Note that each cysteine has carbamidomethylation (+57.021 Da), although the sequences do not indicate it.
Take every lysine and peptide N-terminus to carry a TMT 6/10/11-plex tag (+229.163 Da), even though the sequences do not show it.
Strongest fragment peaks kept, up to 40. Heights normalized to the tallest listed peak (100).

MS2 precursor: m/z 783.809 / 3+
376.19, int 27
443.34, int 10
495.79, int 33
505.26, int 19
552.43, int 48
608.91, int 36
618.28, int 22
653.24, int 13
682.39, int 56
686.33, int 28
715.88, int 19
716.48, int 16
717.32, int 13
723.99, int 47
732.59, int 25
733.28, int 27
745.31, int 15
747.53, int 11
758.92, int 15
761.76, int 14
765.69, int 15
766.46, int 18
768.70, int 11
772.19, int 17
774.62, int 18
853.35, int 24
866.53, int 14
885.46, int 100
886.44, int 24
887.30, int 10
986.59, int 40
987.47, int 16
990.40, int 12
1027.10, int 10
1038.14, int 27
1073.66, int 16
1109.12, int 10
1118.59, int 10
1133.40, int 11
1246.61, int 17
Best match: VQWPLHILFTPAVLEK - secure, 99%
Modified residues: only the fixed ones; Molecular formula: C109[13C]8H183N23[15N]2O25; Bond coverage: 9 of 15; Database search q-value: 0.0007; Organism: Homo sapiens; Precursor neutral mass: 2348.405 Da
Peak labels: 376.19 y1 | 505.26 y2 | 618.28 y3 | 885.46 y6 | 443.34 y6²⁺ | 986.59 y7 | 1246.61 y9 | 853.35 b5 | 990.40 b6 | 495.79 b6²⁺ | 552.43 b7²⁺ | 608.91 b8²⁺ | 682.39 b9²⁺ | 733.28 b10²⁺ | 866.53 b13²⁺ | 723.99 b10-H2O²⁺ | 886.44 y6 isotope

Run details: Derived from Homo sapiens. Conditions of this sample: material: cells (streptavidin-enriched proximity-labeled proteins); genotype: doxycycline-inducible AT1R-APEX overexpression; extract: biotin-streptavidin enrichment; method: TMT multiplexed labeling, Orbitrap. The digesting enzyme was trypsin. The fragments were produced by CID. Fragments were measured at unit resolution, so match them within 0.5 m/z.